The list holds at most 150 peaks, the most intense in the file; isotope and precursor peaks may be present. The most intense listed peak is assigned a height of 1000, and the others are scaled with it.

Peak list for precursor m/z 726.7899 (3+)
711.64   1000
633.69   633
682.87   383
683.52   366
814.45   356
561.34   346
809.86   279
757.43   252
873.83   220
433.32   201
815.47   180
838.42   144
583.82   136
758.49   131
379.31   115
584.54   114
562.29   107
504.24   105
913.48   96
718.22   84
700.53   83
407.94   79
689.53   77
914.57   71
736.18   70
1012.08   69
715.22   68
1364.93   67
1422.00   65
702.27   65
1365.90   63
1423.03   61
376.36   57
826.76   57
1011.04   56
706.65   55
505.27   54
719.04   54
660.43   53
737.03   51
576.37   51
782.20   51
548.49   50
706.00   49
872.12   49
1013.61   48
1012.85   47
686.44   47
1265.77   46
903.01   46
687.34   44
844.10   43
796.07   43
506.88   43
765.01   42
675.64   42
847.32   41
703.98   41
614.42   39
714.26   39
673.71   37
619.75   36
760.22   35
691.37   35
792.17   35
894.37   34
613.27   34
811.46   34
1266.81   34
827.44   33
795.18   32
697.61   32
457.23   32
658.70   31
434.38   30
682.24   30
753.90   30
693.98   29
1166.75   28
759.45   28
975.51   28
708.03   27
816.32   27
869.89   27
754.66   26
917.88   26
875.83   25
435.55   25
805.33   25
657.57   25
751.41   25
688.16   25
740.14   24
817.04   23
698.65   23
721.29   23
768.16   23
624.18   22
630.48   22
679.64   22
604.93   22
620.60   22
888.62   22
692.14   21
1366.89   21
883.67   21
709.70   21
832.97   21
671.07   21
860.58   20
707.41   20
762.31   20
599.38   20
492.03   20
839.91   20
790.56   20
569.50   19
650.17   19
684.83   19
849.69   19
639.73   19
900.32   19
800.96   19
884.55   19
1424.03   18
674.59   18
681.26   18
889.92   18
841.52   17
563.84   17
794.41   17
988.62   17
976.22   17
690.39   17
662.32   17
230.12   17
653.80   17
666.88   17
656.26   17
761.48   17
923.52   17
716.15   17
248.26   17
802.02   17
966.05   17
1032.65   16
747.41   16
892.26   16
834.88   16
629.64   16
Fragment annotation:
711.64  b12 2+
633.69  b10 2+
682.87  b11 2+
814.45  y7
561.34  y4
809.86  b14 2+
757.43  y6
873.83  b16 2+
433.32  y2
815.47  y7 iso1
838.42  b15 2+
583.82  b9 2+ or y16 3+
758.49  y6 iso1
379.31  y6 2+
562.29  y4 iso1
504.24  y3
913.48  y8
914.57  y8 iso1
660.43  y5
1265.77  b10
506.88  y9 2+
1266.81  b10 iso1
434.38  y2 iso1
1166.75  b9
Possible peptides:
- (tmt)-TVRPGELLAVVGPVGAGK(tmt): fairly high, 90%
Formula: C93[13C]8H174N24[15N]2O26
Theoretical neutral mass: 2177.3302 Da
Mass error: +8.1 ppm
Bonds covered: 8 of 17
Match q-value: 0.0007

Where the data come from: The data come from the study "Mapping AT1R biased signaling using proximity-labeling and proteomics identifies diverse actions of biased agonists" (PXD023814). Sample organism: Homo sapiens. Conditions of this sample: material: cells (streptavidin-enriched proximity-labeled proteins); genotype: doxycycline-inducible AT1R-APEX overexpression; extract: biotin-streptavidin enrichment; method: TMT multiplexed labeling, Orbitrap. The digesting enzyme was trypsin. The data were collected using CID fragmentation. Low-resolution MS/MS; allow 0.5 m/z on fragment masses.